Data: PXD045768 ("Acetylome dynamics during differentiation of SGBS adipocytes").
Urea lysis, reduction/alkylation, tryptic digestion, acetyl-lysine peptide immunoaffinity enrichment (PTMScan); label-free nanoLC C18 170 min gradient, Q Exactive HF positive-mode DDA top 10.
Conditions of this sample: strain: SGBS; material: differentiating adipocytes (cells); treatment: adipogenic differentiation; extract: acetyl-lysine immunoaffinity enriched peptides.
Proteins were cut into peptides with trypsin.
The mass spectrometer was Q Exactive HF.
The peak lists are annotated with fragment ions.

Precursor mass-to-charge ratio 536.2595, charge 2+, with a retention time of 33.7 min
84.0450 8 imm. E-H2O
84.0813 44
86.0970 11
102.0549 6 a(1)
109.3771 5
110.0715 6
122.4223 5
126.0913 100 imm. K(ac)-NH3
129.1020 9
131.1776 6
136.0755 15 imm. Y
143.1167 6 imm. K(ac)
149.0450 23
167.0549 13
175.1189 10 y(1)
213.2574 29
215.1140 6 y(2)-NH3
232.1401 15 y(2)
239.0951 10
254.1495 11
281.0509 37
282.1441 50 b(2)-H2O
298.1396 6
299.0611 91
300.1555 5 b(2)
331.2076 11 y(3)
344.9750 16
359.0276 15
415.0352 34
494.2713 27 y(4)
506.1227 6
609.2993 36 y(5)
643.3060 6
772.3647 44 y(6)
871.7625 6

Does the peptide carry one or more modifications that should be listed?
Yes. To report: acetylation on K2.

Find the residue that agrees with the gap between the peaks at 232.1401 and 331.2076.
gap=99.0675; residue=valine (V); residue mass=99.0684

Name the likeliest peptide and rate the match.
EK(+42.01)YDYVGR
Est. probability: 95%
Alternative assignments: none in contention

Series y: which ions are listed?
y1, y2, y3, y4, y5 and y6.